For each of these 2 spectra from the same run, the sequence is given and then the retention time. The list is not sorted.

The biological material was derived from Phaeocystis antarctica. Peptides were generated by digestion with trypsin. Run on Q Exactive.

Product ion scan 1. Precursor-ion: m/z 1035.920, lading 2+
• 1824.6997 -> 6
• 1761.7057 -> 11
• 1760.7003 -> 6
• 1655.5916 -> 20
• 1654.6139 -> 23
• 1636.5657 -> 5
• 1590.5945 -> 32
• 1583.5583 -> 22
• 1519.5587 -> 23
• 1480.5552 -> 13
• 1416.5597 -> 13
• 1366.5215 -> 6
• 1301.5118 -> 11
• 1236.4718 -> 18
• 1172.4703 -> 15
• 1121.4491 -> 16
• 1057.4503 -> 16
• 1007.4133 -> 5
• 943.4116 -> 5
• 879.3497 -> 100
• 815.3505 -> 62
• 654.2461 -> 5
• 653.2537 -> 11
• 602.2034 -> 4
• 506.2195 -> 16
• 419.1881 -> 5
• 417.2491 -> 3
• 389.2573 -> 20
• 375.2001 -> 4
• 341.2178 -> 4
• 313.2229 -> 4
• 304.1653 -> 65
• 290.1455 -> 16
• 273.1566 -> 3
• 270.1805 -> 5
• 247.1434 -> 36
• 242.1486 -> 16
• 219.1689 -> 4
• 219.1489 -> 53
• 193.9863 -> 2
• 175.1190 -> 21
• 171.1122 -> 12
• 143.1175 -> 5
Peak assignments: 175.1190 -> y1 +R; 290.1455 -> y2 +D; 419.1881 -> y3 +E; 506.2195 -> y4 +S; 653.2537 -> y5 +M[Oxidation]; 879.3497 -> y7 +PE; 1007.4133 -> y8 +Q; 1121.4491 -> y9 +N; 1236.4718 -> y10 +D; 1480.5552 -> y12 +DE; 1583.5583 -> y13 +C; 1824.6997 -> y16 +GLA; 247.1434 -> b2 +FV; 304.1653 -> b3 +G; 417.2491 -> b4 +L; 815.3505 -> y7-64; 943.4116 -> y8-64; 1057.4503 -> y9-64; 1519.5587 -> y13-64; 1590.5945 -> y14-64; 1760.7003 -> y16-64; 219.1489 -> a2; 389.2573 -> a4; 143.1175 -> internal-GL-28; 171.1122 -> internal-GL; 242.1486 -> internal-GLA; 270.1805 -> internal-VGL; 341.2178 -> internal-VGLA; 1761.7057 -> y16-64 13C
Leading candidate: FVGLACDEDNQPEM[Oxidation]SEDR (almost certain)
Elution time: 45.4 minutes

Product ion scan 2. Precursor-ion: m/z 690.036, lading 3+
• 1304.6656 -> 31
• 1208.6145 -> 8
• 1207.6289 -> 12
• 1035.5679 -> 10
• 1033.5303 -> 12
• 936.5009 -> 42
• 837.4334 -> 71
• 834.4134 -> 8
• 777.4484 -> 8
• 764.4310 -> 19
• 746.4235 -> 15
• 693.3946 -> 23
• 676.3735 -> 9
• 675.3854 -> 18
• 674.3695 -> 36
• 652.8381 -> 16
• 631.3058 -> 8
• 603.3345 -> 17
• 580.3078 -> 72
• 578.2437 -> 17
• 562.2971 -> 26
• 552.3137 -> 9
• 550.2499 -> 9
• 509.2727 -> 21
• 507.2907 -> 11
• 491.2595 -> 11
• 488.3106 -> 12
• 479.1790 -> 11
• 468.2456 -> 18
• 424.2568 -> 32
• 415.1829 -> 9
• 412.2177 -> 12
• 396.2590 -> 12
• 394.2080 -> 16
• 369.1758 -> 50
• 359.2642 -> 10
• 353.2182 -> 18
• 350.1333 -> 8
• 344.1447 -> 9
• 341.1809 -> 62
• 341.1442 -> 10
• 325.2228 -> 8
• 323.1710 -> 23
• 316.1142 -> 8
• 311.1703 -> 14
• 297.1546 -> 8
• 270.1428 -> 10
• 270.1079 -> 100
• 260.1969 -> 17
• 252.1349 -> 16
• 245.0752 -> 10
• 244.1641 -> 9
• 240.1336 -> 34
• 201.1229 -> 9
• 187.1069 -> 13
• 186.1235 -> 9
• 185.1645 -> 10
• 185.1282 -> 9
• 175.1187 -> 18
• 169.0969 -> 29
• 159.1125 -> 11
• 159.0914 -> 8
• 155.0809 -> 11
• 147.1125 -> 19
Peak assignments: 147.1125 -> y1 +K; 260.1969 -> y2 +L; 359.2642 -> y3 +V; 488.3106 -> y4 +E; 603.3345 -> y5 +D; 674.3695 -> y6 +A; 837.4334 -> y7 +Y; 936.5009 -> y8 +V; 1035.5679 -> y9 +V; 1207.6289 -> y11 +GD; 1304.6656 -> y12 +P; 652.8381 -> y12^2+; 169.0969 -> b2 +PA; 270.1428 -> b3 +T; 341.1809 -> b4 +A; 509.2727 -> b6 +PA; 580.3078 -> b7 +A; 693.3946 -> b8 +L; 764.4310 -> b9 +A; 1033.5303 -> b12 +PGD; 252.1349 -> b3-18; 323.1710 -> b4-18; 491.2595 -> b6-18; 562.2971 -> b7-18; 675.3854 -> b8-18; 746.4235 -> b9-18; 552.3137 -> a7; 155.0809 -> internal-PG; 185.1282 -> internal-AL; 240.1336 -> internal-APA; 245.0752 -> internal-DE; 270.1079 -> internal-PGD; 311.1703 -> internal-APAA; 316.1142 -> internal-ADE; 341.1442 -> internal-APGD; 344.1447 -> internal-DEV; 350.1333 -> internal-YAD; 353.2182 -> internal-PAAL; 369.1758 -> internal-PGDV; 415.1829 -> internal-ADEV; 424.2568 -> internal-PAALA; 468.2456 -> internal-PGDVV; 479.1790 -> internal-YADE; 631.3058 -> internal-PGDVVY
Leading candidate: PATAPAALAPGDVVYADEVLK (almost certain)
Elution time: 82.5 minutes